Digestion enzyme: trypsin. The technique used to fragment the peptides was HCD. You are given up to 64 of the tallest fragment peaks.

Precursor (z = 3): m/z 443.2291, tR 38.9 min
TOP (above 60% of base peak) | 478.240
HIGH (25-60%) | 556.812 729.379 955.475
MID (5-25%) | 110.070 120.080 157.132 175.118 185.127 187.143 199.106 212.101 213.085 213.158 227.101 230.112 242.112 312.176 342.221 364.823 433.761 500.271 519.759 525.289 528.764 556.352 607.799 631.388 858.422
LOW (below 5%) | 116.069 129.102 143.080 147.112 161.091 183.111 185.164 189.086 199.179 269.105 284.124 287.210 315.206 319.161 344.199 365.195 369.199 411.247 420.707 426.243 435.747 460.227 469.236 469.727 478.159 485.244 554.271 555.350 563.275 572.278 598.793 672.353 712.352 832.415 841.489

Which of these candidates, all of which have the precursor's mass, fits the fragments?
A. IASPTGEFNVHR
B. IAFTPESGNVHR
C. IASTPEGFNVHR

(C)
Series b and y, matched ions: 10 for A, 7 for B and 14 for C.

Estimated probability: 99%
What each peak is:
m/z 478.24: y8^2+
m/z 955.48: y8
m/z 729.38: y6
m/z 858.42: y7
m/z 157.13: a2
m/z 185.13: b2
m/z 528.76: y9^2+
m/z 525.29: y4
m/z 519.76: y9-H2O^2+
m/z 175.12: y1
m/z 199.11: internal-TP
m/z 312.18: y2
m/z 227.10: internal-PE
m/z 110.07: imm(H)
m/z 120.08: imm(F)
m/z 607.80: y11^2+
m/z 161.09: internal-ST-CO
m/z 411.25: y3
m/z 672.35: y5
m/z 189.09: internal-ST
m/z 572.28: y10^2+
m/z 563.28: y10-H2O^2+
m/z 420.71: y7-H2O^2+
m/z 469.73: y8-NH3^2+
m/z 469.24: y8-H2O^2+
m/z 598.79: y11-H2O^2+
m/z 284.12: internal-PEG
m/z 712.35: y6-NH3
m/z 365.20: y6^2+